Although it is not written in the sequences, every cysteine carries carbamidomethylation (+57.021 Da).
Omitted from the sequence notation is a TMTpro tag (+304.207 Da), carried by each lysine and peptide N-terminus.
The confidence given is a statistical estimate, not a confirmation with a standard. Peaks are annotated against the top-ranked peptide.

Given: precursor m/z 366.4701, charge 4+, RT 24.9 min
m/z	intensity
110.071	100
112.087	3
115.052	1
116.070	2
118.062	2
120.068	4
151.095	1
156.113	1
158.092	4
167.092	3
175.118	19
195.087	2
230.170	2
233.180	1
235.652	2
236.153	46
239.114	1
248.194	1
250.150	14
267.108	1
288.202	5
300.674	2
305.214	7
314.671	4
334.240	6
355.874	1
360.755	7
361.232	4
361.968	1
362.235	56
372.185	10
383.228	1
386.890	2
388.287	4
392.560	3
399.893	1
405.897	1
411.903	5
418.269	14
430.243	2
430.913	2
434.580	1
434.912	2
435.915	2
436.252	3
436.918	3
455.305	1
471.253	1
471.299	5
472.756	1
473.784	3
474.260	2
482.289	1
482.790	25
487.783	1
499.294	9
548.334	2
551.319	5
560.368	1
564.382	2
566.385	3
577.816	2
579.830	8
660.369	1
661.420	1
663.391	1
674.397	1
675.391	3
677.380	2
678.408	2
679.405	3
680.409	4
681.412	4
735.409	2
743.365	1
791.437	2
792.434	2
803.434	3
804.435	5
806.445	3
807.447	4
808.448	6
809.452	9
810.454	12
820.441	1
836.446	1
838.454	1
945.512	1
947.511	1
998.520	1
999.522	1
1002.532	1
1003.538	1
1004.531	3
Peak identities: [(175.118, "y1+"), (288.202, "y2+"), (360.755, "y3++"), (418.269, "y4++"), (482.790, "y5++"), (551.319, "y6++"), (362.235, "b1+"), (499.294, "b2+"), (250.150, "b2++"), (314.671, "b3++"), (743.365, "b4+"), (372.185, "b4++"), (392.560, "b5+++"), (158.092, "y1-NH3+"), (473.784, "y5-H2O++"), (334.240, "a1+"), (471.299, "a2+"), (361.968, "precursor-H2O++++"), (239.114, "HE-CO internal"), (267.108, "HE internal"), (548.334, "DK internal"), (661.420, "DKI internal"), (677.380, "EDK internal"), (110.071, "immonium H"), (112.087, "immonium R-NH3"), (305.214, "intact tag")]
Match: GHEDKIR
Confidence: secure, 99%
Modifications: only the fixed ones | Elemental formula: C51[13C]14H109N15[15N]4O18 | Theoretical neutral mass: 1461.8549 Da | Error: -2.5 ppm | Intensity explained: 60% | Backbone bonds with an ion: 6 of 6 | Protein's organism: Homo sapiens | Observed mass: 1461.851 Da

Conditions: Organism of origin: Homo sapiens. Protease used: trypsin. These are HCD spectra acquired on Orbitrap Exploris 480.